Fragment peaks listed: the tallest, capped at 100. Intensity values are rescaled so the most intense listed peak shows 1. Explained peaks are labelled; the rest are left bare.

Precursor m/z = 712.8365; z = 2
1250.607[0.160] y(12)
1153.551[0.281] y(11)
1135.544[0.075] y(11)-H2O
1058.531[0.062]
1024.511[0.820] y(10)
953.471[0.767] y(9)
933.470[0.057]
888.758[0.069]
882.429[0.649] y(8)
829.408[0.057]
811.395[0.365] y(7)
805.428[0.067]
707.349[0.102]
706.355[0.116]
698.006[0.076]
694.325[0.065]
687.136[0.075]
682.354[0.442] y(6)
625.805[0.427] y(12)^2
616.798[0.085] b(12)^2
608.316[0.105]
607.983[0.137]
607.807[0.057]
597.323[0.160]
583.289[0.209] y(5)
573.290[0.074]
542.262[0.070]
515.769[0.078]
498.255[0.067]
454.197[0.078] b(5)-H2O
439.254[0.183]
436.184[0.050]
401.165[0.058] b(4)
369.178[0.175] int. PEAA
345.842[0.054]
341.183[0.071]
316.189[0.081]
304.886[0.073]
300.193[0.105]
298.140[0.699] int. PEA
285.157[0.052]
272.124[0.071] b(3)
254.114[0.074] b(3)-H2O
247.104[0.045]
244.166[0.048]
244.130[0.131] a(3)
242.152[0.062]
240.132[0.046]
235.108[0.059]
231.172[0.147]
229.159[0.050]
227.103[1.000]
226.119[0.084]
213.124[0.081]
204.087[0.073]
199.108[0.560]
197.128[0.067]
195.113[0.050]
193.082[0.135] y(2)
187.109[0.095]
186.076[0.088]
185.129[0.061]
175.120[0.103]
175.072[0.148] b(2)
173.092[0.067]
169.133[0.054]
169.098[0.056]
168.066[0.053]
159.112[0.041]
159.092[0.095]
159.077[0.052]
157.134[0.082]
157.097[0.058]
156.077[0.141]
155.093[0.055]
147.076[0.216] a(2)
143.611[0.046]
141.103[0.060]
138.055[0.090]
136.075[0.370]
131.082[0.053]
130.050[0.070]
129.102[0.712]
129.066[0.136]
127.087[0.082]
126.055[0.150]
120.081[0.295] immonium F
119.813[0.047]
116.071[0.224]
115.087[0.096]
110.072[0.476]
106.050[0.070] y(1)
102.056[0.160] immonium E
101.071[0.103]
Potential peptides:
1. SSPEAAAEVRSFSS | very strong
PTMs: none
Species: Hermetia illucens
Precursor neutral mass: 1423.658 Da
Order not fixed by the main ion series: R10-F12

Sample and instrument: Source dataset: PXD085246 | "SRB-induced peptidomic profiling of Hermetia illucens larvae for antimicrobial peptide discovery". In terms of species, the sample is from Hermetia illucens. Sample details: material: whole larvae; time: fifth-instar larvae, 24 h after challenge; treatment: untreated control; extract: 8 M urea lysate, ultrafiltration filtrate (peptides). Take into account that no protease digestion was applied to these peptides. The instrument in this experiment was Q Exactive HF-X; ions were fragmented by HCD.